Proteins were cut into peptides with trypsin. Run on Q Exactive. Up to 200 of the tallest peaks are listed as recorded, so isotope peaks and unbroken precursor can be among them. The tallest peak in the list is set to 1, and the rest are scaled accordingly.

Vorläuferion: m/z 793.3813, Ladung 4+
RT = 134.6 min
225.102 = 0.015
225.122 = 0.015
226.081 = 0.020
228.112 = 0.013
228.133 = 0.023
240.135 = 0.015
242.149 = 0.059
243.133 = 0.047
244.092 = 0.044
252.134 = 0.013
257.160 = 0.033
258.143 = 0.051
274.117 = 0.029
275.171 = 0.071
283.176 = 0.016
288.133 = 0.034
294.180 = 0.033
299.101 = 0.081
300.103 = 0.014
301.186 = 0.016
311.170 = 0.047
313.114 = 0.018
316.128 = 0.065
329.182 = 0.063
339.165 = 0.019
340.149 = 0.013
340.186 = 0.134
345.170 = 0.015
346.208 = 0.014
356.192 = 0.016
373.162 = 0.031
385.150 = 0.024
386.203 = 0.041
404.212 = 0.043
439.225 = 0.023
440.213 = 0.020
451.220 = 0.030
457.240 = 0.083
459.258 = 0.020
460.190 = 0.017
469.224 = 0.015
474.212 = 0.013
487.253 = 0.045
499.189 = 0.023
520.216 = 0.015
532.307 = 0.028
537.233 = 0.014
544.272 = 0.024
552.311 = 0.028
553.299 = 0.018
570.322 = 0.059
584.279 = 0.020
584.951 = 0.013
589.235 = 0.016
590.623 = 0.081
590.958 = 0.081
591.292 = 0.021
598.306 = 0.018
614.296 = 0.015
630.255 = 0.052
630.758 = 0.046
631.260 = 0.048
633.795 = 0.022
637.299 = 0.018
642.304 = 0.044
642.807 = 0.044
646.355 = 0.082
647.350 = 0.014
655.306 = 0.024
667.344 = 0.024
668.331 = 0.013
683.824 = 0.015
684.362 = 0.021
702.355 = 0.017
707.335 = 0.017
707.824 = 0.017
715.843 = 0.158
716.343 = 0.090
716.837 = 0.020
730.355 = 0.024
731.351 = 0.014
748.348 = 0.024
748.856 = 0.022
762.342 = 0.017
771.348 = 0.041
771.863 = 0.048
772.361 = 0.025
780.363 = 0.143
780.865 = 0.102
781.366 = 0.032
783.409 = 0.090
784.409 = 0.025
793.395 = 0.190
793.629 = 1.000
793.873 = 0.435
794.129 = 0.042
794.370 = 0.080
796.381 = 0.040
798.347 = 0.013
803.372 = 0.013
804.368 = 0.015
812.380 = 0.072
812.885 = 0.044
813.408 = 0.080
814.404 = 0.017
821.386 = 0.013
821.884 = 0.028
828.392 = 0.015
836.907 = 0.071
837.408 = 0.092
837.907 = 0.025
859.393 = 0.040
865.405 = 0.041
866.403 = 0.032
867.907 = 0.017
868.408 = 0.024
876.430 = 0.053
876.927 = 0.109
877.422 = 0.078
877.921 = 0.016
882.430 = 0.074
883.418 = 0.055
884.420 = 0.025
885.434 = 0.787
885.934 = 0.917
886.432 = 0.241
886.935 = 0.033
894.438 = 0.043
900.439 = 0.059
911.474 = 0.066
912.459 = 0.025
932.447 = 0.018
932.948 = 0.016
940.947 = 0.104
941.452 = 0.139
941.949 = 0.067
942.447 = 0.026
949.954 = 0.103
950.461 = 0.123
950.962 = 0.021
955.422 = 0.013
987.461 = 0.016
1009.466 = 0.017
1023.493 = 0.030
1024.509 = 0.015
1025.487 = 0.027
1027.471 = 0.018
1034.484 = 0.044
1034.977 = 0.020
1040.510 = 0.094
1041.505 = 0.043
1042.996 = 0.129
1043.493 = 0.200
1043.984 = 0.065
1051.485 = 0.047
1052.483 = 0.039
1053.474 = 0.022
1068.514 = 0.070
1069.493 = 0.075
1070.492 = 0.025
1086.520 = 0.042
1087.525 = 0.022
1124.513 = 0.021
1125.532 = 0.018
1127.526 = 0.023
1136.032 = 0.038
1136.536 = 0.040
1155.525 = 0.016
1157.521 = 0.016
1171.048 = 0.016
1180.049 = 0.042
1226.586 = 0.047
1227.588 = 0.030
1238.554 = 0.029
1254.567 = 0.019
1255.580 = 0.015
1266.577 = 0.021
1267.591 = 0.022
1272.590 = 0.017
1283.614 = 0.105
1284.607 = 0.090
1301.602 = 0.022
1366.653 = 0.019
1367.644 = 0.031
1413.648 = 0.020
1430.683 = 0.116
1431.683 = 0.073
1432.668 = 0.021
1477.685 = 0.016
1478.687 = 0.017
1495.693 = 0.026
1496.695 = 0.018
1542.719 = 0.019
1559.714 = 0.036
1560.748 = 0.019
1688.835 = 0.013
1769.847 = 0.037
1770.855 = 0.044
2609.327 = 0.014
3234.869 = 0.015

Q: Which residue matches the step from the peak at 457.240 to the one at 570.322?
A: The separation is 113.082, consistent with leucine or isoleucine (L/I) at residue mass 113.084.

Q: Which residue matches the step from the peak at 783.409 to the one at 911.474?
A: The gap is 128.065, which matches glutamine (Q), residue mass 128.059.

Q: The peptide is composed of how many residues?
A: Number of residues: 25.

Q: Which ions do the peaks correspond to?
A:
mz,ion
225.122,internal LE-H2O
226.081,internal NE-H2O
228.133,internal LN
242.149,internal LQ
243.133,internal LE
244.092,internal NE
257.160,y2-H2O
258.143,y2-NH3
274.117,internal SW
275.171,y2
288.133,internal WE-CO
301.186,a3
311.170,b3-H2O
316.128,internal WE
329.182,b3
340.186,internal EPL
356.192,internal QLN
386.203,y3-H2O
404.212,y3
439.225,b4-H2O
440.213,b4-NH3
457.240,b4
487.253,internal PLEF
520.216,internal EFGW
532.307,y4
544.272,internal PLEFG
552.311,b5-H2O
553.299,b5-NH3
570.322,b5
589.235,internal ESWW
590.623,y14+++
590.958,y14+++ isotope
591.292,y14+++ 2nd isotope
633.795,y10-NH3++
642.304,y10++
642.807,y10++ isotope
646.355,y5
667.344,b6-NH3
684.362,b6
707.335,y11-NH3++
715.843,y11++
716.343,y11++ isotope
730.355,internal PLEFGW
780.363,y12++
780.865,y12++ isotope
781.366,y12++ 2nd isotope
783.409,y6
784.409,y6 isotope
796.381,b7-NH3
813.408,b7
814.404,b7 isotope
828.392,y13-NH3++
836.907,y13++
837.408,y13++ isotope
837.907,y13++ 2nd isotope
876.430,y14-H2O++
876.927,y14-NH3++
877.422,y14-NH3++ isotope
877.921,y14-NH3++ 2nd isotope
882.430,b8-H2O
883.418,b8-NH3
884.420,b8-NH3 isotope
885.434,y14++
885.934,y14++ isotope
886.432,y14++ 2nd isotope
886.935,y14++ 3rd isotope
894.438,y7-NH3
900.439,b8
911.474,y7
940.947,y15-H2O++
941.452,y15-H2O++ isotope
941.949,y15-H2O++ 2nd isotope
942.447,y15-H2O++ 3rd isotope
949.954,y15++
950.461,y15++ isotope
950.962,y15++ 2nd isotope
1023.493,y8-NH3
1034.484,y16-NH3++
1034.977,y16-NH3++ isotope
1040.510,y8
1041.505,y8 isotope
1042.996,y16++
1043.493,y16++ isotope
1068.514,b9-H2O
1069.493,b9-NH3
1070.492,b9-NH3 isotope
1086.520,b9
1087.525,b9 isotope
1127.526,y17-NH3++
1136.032,y17++
1136.536,y17++ isotope
1226.586,y9
1227.588,y9 isotope
1266.577,y10-NH3
1267.591,y10-NH3 isotope
1272.590,b10
1283.614,y10
1284.607,y10 isotope
1413.648,y11-NH3
1430.683,y11
1431.683,y11 isotope
1559.714,y12
1769.847,y14
1770.855,y14 isotope

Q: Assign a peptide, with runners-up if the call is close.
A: NTLQLNESWWEPLEFGWEQHNKEQK, probability 0.99

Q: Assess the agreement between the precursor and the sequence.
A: Calculation gives m/z 793.3796, hence an error of +2.1 ppm.

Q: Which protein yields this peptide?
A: Uncharacterized protein (ECC02_003325, A0A7J6YAK2, Trypanosoma cruzi), residues 1007 to 1031 (other genes whose proteins hold it: 1).

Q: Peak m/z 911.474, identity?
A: m/z 911.474 is y7: the last 7 residues (QHNKEQK), charge 1+.